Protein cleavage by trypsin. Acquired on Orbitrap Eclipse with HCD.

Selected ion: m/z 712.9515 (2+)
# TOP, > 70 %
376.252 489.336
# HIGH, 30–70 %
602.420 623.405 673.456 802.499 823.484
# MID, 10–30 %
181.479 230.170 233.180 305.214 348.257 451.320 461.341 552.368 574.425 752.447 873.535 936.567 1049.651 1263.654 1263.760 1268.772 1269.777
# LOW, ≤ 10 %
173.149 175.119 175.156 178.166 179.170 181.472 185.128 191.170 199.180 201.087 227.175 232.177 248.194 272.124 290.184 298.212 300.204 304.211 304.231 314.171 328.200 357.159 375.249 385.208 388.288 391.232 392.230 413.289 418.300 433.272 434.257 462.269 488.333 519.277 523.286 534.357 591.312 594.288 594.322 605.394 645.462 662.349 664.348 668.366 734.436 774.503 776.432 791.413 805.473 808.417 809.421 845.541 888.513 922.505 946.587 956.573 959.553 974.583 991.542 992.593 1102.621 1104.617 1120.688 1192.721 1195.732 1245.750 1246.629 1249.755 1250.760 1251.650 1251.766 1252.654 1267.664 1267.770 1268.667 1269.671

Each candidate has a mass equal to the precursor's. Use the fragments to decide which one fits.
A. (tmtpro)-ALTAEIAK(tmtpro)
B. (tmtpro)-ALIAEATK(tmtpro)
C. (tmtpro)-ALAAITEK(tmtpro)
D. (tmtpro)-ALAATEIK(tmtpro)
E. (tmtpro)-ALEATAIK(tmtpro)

Select B ((tmtpro)-ALIAEATK(tmtpro)).

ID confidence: secure, 99%
Annotated peaks: y1 451.320, y2 552.368, y3 623.405, y4 752.447, y5 823.484, y6 936.567, y7 1049.651, b1 376.252, b2 489.336, b3 602.420, b4 673.456, b5 802.499, b6 873.535, b7 974.583, y2-H2O 534.357, y3-H2O 605.394, y4-H2O 734.436, y5-H2O 805.473, b7-H2O 956.573, a1 348.257, a2 461.341, a3 574.425, a4 645.462, a5 774.503, a6 845.541, a7 946.587, IA internal 185.128, LI-CO internal 199.180, AE internal 201.087, LI internal 227.175, AEA internal 272.124, LIA internal 298.212, IAE internal 314.171, IAEA internal 385.208, whole tag 305.214